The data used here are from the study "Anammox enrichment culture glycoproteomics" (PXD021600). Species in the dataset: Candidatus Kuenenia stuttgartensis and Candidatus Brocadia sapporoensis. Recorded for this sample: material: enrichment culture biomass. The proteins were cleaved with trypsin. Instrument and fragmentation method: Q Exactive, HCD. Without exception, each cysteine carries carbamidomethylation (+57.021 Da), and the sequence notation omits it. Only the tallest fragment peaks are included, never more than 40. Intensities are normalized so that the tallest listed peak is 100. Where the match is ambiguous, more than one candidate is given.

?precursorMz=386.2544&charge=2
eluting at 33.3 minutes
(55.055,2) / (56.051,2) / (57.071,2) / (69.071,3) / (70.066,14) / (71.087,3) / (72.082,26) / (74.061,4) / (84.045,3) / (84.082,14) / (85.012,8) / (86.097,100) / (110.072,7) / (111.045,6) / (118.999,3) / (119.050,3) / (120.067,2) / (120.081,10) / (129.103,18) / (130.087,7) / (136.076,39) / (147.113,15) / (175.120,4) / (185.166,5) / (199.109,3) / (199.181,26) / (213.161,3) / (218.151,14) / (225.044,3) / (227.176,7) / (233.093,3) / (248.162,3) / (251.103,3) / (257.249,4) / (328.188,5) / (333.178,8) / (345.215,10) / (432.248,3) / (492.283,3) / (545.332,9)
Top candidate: IILVDAK (confidence 0.98)
Mods: none
Elemental formula: C36H66N8O10
Calculated mass: 770.4902 Da
Precursor mass error: +5.3 ppm
Intensity explained: 64%
Bond coverage: 5 of 6
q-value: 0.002
Protein match: Aspartate 1-decarboxylase (panD, Q1Q7I9)
Protein positions: 105-111
Order taken from the database: none
Fragment matches: y_1 at 147.113, y_2 at 218.151, y_3 at 333.178, y_4 at 432.248, y_5 at 545.332, b_2 at 227.176, y_1-H2O at 129.103, y_1-NH3 at 130.087, a_2 at 199.181, LV-CO internal at 185.166, LV internal at 213.161, LVD internal at 328.188, imm(V) at 72.082, imm(K-NH3) at 84.082, imm(L/I) at 86.097